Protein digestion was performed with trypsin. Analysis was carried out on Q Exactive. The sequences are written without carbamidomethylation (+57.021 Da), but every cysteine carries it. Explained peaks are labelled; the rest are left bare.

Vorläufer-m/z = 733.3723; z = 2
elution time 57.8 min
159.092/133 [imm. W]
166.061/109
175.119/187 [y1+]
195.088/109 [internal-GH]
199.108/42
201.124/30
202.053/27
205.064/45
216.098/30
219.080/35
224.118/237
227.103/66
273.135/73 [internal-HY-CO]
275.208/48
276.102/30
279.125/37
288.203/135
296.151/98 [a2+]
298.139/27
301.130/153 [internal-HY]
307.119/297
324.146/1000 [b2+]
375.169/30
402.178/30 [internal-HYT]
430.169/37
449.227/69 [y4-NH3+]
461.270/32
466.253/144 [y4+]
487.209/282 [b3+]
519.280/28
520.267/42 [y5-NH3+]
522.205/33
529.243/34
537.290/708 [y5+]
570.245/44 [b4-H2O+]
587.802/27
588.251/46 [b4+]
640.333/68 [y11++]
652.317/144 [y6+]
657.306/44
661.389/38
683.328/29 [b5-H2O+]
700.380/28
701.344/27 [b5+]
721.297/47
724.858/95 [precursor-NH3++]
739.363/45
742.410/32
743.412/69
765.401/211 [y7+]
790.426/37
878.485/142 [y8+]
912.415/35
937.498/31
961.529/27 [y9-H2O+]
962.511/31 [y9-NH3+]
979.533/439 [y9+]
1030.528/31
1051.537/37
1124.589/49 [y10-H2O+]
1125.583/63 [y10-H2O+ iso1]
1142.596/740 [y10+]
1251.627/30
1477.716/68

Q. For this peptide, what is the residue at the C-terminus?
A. Arginine, R.

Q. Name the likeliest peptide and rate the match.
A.
1) WHYTIIDAPGHR, probability 99%

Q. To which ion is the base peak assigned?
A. Identity of m/z 324.146: b2+ - the first 2 residues (WH), charge 1+.

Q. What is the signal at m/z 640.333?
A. That peak, m/z 640.333, is y11++: the last 11 residues (HYTIIDAPGHR), charge 2+.

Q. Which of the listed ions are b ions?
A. b2, b3, b4 and b5.

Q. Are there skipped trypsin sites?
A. Zero missed sites.